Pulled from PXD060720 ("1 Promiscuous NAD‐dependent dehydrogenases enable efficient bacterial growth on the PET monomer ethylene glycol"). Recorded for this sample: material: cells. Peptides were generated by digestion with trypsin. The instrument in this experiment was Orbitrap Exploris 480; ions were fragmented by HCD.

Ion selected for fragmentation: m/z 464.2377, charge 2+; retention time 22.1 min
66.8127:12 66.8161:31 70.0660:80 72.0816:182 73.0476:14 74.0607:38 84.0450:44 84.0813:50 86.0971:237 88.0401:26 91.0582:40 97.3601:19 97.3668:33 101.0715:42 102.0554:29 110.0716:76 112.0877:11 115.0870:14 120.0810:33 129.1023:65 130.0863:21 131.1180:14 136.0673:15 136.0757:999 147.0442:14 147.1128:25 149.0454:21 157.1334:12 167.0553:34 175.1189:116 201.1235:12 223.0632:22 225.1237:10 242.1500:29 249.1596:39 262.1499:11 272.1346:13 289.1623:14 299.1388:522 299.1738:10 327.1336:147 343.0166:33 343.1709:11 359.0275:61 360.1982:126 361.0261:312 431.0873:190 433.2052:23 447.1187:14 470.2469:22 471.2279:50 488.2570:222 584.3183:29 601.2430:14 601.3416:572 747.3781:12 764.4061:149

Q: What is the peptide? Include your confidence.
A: YYLQANR
ID confidence: 99%

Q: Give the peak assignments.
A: y1 (175.1189); y2 (289.1623); y3 (360.1982); y4 (488.2570); y5 (601.3416); y6 (764.4061); b2 (327.1336); y2-NH3 (272.1346); y3-NH3 (343.1709); y4-H2O (470.2469); y4-NH3 (471.2279); y5-NH3 (584.3183); y6-NH3 (747.3781); a2 (299.1388); LQ internal (242.1500); Imm-Q-NH3 (84.0450); Imm-L/I (86.0971); Imm-Q (101.0715); Imm-R-NH3 (112.0877); Imm-Y (136.0757)